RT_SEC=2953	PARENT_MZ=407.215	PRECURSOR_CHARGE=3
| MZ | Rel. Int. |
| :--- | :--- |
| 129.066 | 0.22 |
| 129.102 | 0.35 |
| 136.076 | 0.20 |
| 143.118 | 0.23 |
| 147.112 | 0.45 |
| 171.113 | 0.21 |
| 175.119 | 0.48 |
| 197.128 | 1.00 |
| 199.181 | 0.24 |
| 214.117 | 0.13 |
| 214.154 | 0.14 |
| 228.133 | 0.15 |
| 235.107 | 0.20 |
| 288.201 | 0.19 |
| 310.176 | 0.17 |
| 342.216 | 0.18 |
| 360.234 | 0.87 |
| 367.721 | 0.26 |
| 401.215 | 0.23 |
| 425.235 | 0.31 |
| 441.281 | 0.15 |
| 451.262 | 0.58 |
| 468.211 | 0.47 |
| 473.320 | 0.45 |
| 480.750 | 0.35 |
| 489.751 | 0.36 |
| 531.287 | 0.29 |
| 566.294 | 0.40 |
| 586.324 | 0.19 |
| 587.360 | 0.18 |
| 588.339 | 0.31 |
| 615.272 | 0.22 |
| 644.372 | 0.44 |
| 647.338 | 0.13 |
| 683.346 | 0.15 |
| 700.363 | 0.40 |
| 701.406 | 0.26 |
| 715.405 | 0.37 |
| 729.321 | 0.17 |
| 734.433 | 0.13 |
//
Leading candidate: QIEDFNIGKR (0.90)
Formula: C53H86N16O17
Monoisotopic mass: 1218.6357 Da
Matched intensity: 38%
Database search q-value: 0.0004
Protein match: Small ribosomal subunit protein uS9m (Mrps9, G3H5N7)
Taxon: Cricetulus griseus
Measured neutral mass: 1218.623 Da
Stretches of unproven order: Q1-I2, G8-K9
Fragment matches:
175.119,y1
214.154,a2
360.234,y3
367.721,y6++
401.215,prec-H2O+++
425.235,y7++
468.211,b4-H2O
473.320,y4
480.750,y8-H2O++
489.751,y8++
587.360,y5
615.272,b5-H2O
729.321,b6-H2O
734.433,y6

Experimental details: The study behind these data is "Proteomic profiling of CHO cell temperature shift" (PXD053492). The sample originates from Cricetulus griseus. Sample details: strain: CHO-K1 (monoclonal antibody producing); material: cells; medium: SFM-II; treatment: 37 °C (no shift). Digestion enzyme: trypsin. Spectra were recorded on Orbitrap Eclipse using HCD fragmentation.